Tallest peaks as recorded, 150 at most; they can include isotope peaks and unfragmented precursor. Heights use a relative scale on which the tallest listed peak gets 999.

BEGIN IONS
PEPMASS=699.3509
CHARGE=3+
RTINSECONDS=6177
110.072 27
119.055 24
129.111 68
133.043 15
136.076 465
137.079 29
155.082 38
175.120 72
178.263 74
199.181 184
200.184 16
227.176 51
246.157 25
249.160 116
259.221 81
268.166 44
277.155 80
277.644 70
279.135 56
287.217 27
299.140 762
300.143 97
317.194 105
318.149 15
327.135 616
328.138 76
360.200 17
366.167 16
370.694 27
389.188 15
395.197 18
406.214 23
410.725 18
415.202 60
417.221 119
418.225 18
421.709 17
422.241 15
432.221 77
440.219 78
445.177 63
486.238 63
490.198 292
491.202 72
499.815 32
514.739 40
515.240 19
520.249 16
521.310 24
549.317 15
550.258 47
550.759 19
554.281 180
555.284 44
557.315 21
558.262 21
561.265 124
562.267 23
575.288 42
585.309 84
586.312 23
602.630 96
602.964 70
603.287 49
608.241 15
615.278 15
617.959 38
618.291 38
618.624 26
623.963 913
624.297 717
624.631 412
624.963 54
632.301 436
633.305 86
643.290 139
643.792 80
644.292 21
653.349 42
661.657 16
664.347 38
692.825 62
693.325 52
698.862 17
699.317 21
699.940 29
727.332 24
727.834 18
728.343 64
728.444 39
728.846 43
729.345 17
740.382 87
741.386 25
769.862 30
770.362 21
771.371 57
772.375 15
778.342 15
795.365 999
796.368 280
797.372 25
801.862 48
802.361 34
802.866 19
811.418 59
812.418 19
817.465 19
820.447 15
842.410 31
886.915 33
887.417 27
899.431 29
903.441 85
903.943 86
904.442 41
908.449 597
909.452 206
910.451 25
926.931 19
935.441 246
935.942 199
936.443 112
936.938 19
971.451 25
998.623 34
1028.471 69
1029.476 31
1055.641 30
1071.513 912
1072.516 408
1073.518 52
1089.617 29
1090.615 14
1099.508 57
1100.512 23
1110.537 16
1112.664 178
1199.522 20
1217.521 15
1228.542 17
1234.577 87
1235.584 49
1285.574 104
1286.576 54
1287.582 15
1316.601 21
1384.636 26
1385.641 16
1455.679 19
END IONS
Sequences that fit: {"IIPGLM[Oxidation]AVGEAGC[Carbamidomethyl]ASVHGANR": "very strong"}
PTMs: oxidation on M6 and carbamidomethylation on C13; Theoretical neutral mass: 2095.0303 Da; Error: +0.3 ppm; From protein: Succinate dehydrogenase flavoprotein subunit (sdhA, Q2K3E5); Protein's organism: Rhizobium etli; Measured neutral mass: 2095.031 Da; Residues the ladder does not order: G4-L5, A19-N20
Fragment annotation:
ion	m/z
imm. H	110.072
imm. C(cam)	133.043
y1	175.120
a2	199.181
a2 iso1	200.184
b2	227.176
y5++	277.644
y3	360.200
y7++	370.694
y8++	406.214
y4	417.221
y4 iso1	418.225
y10++	514.739
y10++ iso1	515.240
y11++	550.258
y11++ iso1	550.759
y5	554.281
y5 iso1	555.284
y19+++	623.963
y19+++ iso1	624.297
y19+++ iso2	624.631
y19+++ iso3	624.963
y13++	643.290
y13++ iso1	643.792
y13++ iso2	644.292
y6	653.349
y20+++	661.657
y14++	692.825
y14++ iso1	693.325
y15++	728.343
y15++ iso1	728.846
y15++ iso2	729.345
y7	740.382
y7 iso1	741.386
y16-CH4SO++	769.862
y16-CH4SO++ iso1	770.362
y16++	801.862
y16++ iso1	802.361
y16++ iso2	802.866
y8	811.418
y8 iso1	812.418
y18++	886.915
y18++ iso1	887.417
y19-CH4SO++	903.441
y19-CH4SO++ iso1	903.943
y19-CH4SO++ iso2	904.442
y19-NH3++	926.931
y19++	935.441
y19++ iso1	935.942
y19++ iso2	936.443
y19++ iso3	936.938
y9	971.451
y10	1028.471
y10 iso1	1029.476
y11	1099.508
y11 iso1	1100.512
y12	1228.542
y13	1285.574
y13 iso1	1286.576
y13 iso2	1287.582
y14	1384.636
y14 iso1	1385.641
y15	1455.679
Further peaks fit a co-eluting peptide: YYYLYAEDAAR/2 at m/z 699.32, with y2 246.157, y3 317.194, b2 327.135, y4 432.221, b3 490.198, y5 561.265, b4 603.287, y6 632.301, y7 795.365, y8 908.449, y9 1071.513, y10 1234.577

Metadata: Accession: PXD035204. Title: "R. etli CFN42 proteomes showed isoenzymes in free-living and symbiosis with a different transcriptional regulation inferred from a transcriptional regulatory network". Sampled organism(s): Rhizobium etli CFN 42. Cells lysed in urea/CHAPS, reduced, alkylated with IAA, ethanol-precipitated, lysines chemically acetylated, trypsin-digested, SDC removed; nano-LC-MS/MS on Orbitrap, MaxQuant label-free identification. Recorded for this sample: strain: CFN42; material: free-living cells; setting: free-living culture; time: 6 h growth; medium: minimal medium with ammonium chloride and succinate. The protease here was trypsin. Instrument: LTQ (fragmentation by HCD).